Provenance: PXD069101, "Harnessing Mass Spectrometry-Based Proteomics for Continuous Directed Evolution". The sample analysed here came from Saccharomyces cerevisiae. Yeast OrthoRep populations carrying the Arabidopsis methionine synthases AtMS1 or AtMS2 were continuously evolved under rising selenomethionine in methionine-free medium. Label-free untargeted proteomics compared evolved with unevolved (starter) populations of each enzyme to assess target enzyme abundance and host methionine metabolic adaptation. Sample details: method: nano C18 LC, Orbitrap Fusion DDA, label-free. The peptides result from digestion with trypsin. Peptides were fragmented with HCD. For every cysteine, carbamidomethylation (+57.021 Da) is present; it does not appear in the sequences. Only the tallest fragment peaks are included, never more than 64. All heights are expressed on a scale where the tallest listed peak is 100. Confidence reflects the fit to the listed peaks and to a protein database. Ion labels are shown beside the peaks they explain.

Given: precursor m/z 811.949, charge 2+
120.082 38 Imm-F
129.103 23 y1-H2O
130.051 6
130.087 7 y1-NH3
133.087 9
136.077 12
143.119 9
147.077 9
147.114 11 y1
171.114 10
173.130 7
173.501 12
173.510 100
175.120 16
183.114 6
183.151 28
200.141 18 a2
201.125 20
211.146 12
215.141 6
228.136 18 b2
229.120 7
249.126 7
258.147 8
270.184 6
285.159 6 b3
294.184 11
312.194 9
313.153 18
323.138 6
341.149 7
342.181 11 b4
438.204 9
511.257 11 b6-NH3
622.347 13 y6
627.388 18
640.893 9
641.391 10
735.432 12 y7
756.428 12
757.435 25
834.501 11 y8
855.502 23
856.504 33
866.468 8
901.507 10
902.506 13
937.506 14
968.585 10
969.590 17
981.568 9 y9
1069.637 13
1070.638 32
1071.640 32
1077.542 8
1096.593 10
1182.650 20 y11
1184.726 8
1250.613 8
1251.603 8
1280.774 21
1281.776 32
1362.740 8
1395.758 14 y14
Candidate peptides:
1) NLGGVSNFVISSITSK - 50%
2) NIGGVSNFVISSITSK - 50%
Leucine and isoleucine cannot be told apart here.
Observed mass: 1621.883 Da